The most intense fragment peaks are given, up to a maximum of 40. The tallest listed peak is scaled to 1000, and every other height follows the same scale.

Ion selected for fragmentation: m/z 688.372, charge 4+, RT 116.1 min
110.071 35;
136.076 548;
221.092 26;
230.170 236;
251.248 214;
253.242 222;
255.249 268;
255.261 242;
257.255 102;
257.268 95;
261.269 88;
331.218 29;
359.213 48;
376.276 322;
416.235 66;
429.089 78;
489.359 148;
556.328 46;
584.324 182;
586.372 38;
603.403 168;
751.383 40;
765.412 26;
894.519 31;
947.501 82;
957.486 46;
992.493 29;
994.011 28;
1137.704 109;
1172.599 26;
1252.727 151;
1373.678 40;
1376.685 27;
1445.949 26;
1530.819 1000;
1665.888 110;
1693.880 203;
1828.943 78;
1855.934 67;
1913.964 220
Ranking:
* (+229.16)-EGPAPVK(+229.16)DYDYYGAYNIK(+229.16) (confident)
Formula: C120[13C]12H195N24[15N]3O36; Share of listed intensity explained: 70%; Bonds covered: 12 of 17; Stretches of unproven order: P3-A4, P5-K7, Y9-D10, A14-Y15
Explained peaks:
136.076  immonium Y
221.092  int(YG)
230.170  intact tag
331.218  a1
359.213  b1
376.276  y1
416.235  b2
489.359  y2
556.328  a4
584.324  b4
586.372  y3-NH3
603.403  y3
751.383  int(K(+229.16)DYD)
894.519  y6
947.501  int(PVK(+229.16)DYD)
957.486  b13++
1137.704  b7
1252.727  b8
1530.819  b10
1665.888  a11
1693.880  b11
1913.964  b13

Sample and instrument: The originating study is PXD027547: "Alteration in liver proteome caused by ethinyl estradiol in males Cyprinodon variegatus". Taxon: Cyprinodon variegatus. Recorded for this sample: run type: fraction series; material: liver; sex: male; TMT mix: 5 ethinyl estradiol 100 ng/L pools and 5 solvent control (DMSO) pools; time: 7 days exposure. For digestion, trypsin was used. Mass spectrometer: LTQ Orbitrap Elite.